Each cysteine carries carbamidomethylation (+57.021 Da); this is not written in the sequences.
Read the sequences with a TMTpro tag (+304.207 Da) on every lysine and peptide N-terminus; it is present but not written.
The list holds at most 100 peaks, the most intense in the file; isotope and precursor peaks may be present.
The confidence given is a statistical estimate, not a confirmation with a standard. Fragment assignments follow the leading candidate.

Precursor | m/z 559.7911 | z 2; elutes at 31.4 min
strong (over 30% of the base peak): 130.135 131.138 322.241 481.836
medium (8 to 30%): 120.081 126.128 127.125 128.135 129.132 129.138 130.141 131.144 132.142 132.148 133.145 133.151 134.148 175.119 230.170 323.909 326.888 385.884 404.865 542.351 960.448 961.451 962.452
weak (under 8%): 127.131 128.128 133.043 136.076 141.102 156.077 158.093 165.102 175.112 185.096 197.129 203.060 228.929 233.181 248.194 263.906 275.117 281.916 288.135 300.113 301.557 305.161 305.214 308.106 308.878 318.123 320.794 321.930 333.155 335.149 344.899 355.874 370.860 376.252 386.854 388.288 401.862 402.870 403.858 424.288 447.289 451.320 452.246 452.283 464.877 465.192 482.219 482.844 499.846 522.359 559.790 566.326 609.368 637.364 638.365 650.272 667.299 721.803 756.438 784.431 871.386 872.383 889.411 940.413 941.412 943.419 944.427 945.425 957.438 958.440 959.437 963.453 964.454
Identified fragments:
120.081,F immonium
126.128,tag reporter
127.125,tag reporter
127.131,tag reporter
128.128,tag reporter
128.135,tag reporter
129.132,tag reporter
129.138,tag reporter
130.135,tag reporter
130.141,tag reporter
131.138,tag reporter
131.144,tag reporter
132.142,tag reporter
132.148,tag reporter
133.043,C(cam) immonium
133.145,tag reporter
133.151,tag reporter
134.148,tag reporter
158.093,y1-NH3
175.119,y1
305.214,cleaved tag
318.123,y2-NH3
335.149,y2
424.288,a1
452.283,b1
465.192,y3-NH3
482.219,y3
559.790,precursor++
566.326,b3
609.368,a4
637.364,b4
638.365,b4 iso1
650.272,y6-NH3
667.299,y6
756.438,a5
784.431,b5
Best candidate: FGGAFCR - 99%
Modifications: only the fixed ones | Chemical formula: C44[13C]7H76N12[15N]2O12S | Matched intensity: 58%

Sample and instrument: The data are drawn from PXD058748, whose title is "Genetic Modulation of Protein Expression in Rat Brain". The sample analysed here came from Rattus norvegicus. Experimental condition: material: whole brain. The peptides result from digestion with trypsin. Data were collected with HCD fragmentation on Orbitrap Fusion.